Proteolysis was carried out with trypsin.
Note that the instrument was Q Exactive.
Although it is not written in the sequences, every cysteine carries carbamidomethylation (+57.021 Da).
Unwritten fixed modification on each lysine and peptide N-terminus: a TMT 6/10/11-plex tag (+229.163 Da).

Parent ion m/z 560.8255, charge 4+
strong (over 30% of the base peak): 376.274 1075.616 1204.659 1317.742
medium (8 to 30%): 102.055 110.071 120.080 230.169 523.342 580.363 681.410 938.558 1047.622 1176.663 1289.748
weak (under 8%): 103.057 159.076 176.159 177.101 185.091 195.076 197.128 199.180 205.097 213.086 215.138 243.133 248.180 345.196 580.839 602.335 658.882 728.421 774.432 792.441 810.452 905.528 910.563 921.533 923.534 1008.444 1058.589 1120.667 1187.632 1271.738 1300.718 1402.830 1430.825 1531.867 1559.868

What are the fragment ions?
102.055 → imm(E)
103.057 → imm(E) 13C
110.071 → imm(H)
120.080 → imm(F)
159.076 → internal TG
177.101 → internal GF-28
205.097 → internal GF
215.138 → internal EI-28
230.169 → cleaved tag
243.133 → internal EI
345.196 → b1
376.274 → y1
523.342 → y2
580.363 → y3
681.410 → y4
728.421 → b4
792.441 → y5-18
810.452 → y5
905.528 → y6-18
910.563 → a6
921.533 → b6-17
923.534 → y6
938.558 → b6
1047.622 → a7
1058.589 → b7-17
1075.616 → b7
1176.663 → a8
1187.632 → b8-17
1204.659 → b8
1289.748 → a9
1300.718 → b9-17
1317.742 → b9
1402.830 → a10
1430.825 → b10
1531.867 → a11
1559.868 → b11

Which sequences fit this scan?
DNIRPLHEIIETGFK - firm

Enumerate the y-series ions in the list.
y1, y2, y3, y4, y5 and y6.

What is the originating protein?
Dedicator of cytokinesis 1 (NEMVEDRAFT_v1g159083, A7RIE1), residues 1574 to 1588.

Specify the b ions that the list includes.
b1, b4, b6, b7, b8, b9, b10 and b11.